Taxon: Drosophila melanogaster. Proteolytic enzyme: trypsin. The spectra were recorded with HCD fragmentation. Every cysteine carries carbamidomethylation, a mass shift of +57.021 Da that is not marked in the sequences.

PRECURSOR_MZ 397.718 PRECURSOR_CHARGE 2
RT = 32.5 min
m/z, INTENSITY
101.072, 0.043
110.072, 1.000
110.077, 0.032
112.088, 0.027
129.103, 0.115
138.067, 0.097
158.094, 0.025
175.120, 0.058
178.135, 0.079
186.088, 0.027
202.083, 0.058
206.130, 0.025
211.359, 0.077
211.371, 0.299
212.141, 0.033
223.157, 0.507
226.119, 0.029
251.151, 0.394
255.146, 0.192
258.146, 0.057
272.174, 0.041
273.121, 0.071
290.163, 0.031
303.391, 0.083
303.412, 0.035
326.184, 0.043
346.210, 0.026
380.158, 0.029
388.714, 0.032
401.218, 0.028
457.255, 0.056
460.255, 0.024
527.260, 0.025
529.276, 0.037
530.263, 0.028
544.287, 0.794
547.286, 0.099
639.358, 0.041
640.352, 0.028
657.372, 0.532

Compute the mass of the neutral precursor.
Neutral mass: 793.421 Da; formula: (m/z − 1.00728) × 2.

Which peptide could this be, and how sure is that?
HLSNAPR (confident)

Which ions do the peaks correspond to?
- Imm-H, 110.072
- Imm-R-NH3, 112.088
- y1-NH3, 158.094
- y1, 175.120
- int(NA), 186.088
- int(SN), 202.083
- a2, 223.157
- b2, 251.151
- y2-NH3, 255.146
- y2, 272.174
- int(SNA), 273.121
- y3-NH3, 326.184
- precursor-H2O++, 388.714
- y4, 457.255
- y5-NH3, 527.260
- y5, 544.287
- y6-H2O, 639.358
- y6, 657.372